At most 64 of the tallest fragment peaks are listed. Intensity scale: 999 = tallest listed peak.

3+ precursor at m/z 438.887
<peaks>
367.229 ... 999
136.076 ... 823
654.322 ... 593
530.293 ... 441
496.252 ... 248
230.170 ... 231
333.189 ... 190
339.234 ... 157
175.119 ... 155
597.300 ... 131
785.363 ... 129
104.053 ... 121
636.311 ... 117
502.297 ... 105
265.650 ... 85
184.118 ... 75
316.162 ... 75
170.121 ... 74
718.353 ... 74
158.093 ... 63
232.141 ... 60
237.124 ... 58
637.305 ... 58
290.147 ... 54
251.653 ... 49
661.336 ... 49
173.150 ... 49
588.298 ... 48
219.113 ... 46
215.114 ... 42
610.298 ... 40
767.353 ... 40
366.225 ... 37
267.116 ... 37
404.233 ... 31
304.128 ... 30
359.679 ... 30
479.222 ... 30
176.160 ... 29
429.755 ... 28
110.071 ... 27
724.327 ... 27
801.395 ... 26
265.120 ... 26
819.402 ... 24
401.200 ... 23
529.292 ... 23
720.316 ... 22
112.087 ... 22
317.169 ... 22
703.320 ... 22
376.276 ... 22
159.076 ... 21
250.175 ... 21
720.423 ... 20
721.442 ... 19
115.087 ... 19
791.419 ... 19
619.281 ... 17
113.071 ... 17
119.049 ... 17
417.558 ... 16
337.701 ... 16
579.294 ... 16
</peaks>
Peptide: [+229.1629]-HYMGTYTGR (prob. 99%)
Elemental formula: C55[13C]4H88N15[15N]O16S | Calculated mass: 1313.6389 Da | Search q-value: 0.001 | Protein's organism: Chlamydomonas reinhardtii | Neutral mass: 1313.639 Da | Residues whose order the peaks leave open: none
Ion assignments: b1 (367.229), imm(Y) (136.076), y6 (654.322), b2 (530.293), y4 (496.252), cleaved tag (230.170), y3 (333.189), a1 (339.234), y1 (175.119), y5 (597.300), y7 (785.363), imm(M) (104.053), y6-H2O (636.311), a2 (502.297), b2²⁺ (265.650), b1²⁺ (184.118), y3-NH3 (316.162), b4 (718.353), y1-NH3 (158.093), y2 (232.141), int. TY-CO (237.124), y5-H2O²⁺ (290.147), b3 (661.336), y2-NH3 (215.114), y7-H2O (767.353), b4²⁺ (359.679), y4-NH3 (479.222), imm(H) (110.071), b5-H2O (801.395), int. TY (265.120), b5 (819.402), b5-H2O²⁺ (401.200), imm(R-NH3) (112.087), int. GT (159.076), y5-H2O (579.294)

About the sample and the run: Organism: Chlamydomonas reinhardtii. Peptides were generated by digestion with trypsin. Fragmentation by HCD; spectra measured on Orbitrap Fusion.